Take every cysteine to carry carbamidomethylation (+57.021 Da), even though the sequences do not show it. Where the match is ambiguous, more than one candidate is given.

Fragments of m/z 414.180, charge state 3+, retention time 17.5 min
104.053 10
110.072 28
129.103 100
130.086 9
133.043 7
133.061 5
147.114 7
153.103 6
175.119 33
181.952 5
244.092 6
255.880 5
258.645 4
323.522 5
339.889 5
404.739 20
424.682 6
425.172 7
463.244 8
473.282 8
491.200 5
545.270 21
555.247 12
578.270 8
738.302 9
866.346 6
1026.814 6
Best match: MKDQCDKCR
Probability correct: 99%
Modifications: only the fixed ones; Chemical formula: C46H81N17O17S3; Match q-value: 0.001; From protein: Clusterin (CLU, P10909); Protein positions: 298-306; Organism: Homo sapiens; Measured neutral mass: 1239.518 Da
Assignments: 175.119: y1 | 555.247: y8^2 | 104.053: imm(M) | 738.302: y5 | 578.270: y4 | 463.244: y3 | 425.172: y6-17^2 | 133.043: imm(C(cam)) | 866.346: y6 | 424.682: y6-18^2 | 491.200: y7^2

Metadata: Derived from Homo sapiens. Recorded for this sample: run type: fraction series; material: kidney cortex biopsy, pooled; fraction: gel slice 12. The protease used was trypsin. Recorded on Q Exactive HF.